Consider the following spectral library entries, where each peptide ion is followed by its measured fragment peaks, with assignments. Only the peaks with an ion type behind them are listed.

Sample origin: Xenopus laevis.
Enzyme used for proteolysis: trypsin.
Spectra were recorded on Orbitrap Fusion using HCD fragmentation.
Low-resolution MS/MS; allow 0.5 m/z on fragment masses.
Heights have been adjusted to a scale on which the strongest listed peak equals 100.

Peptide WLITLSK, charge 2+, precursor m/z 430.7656
147.12 / 36.2 (y1)
234.12 / 100.0 (y2)
272.09 / 76.8 (a2)
347.14 / 45.6 (y3)
413.16 / 20.4 (b3)
448.18 / 58.7 (y4)
449.15 / 19.3 (y4 isotope)
543.31 / 9.9 (y5-H2O)
561.31 / 61.1 (y5)
562.25 / 28.2 (y5 isotope)
674.35 / 50.6 (y6)
675.34 / 28.4 (y6 isotope)
Conf.: firm, 99%

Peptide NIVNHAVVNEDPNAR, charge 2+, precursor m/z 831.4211
200.10 / 22.0 (a2)
228.06 / 19.3 (b2)
299.12 / 11.5 (a3)
327.12 / 23.4 (b3)
457.10 / 100.0 (y4)
458.14 / 27.0 (y4 isotope)
578.10 / 12.1 (b5)
611.45 / 12.7 (y11^2)
649.12 / 23.9 (b6)
668.30 / 13.0 (y12^2)
717.95 / 23.2 (y13^2)
914.28 / 16.8 (y8)
1013.41 / 33.9 (y9)
1014.39 / 15.0 (y9 isotope)
1084.40 / 22.2 (y10)
1085.47 / 16.8 (y10 isotope)
1205.43 / 24.3 (b11)
1206.53 / 11.6 (b11 isotope)
1221.40 / 14.6 (y11)
Conf.: firm, 99%

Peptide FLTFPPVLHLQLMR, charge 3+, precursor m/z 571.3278
120.17 / 16.2 (immonium F)
175.15 / 4.5 (y1)
233.11 / 29.7 (a2)
261.04 / 14.4 (b2)
362.13 / 6.0 (b3)
399.25 / 9.7 (y6^2)
419.23 / 7.8 (y3)
456.03 / 5.8 (y7^2)
505.51 / 6.6 (y8^2)
547.16 / 7.6 (y4)
554.01 / 63.5 (y9^2)
602.39 / 100.0 (y10^2)
660.35 / 12.9 (y5)
661.19 / 4.7 (y5 isotope)
769.42 / 14.4 (b13^2)
797.37 / 13.6 (y6)
910.32 / 9.4 (y7)
1009.38 / 9.1 (y8)
1106.48 / 21.8 (y9)
1107.44 / 11.2 (y9 isotope)
1203.59 / 10.3 (y10)
1204.65 / 5.5 (y10 isotope)
Conf.: firm, 99%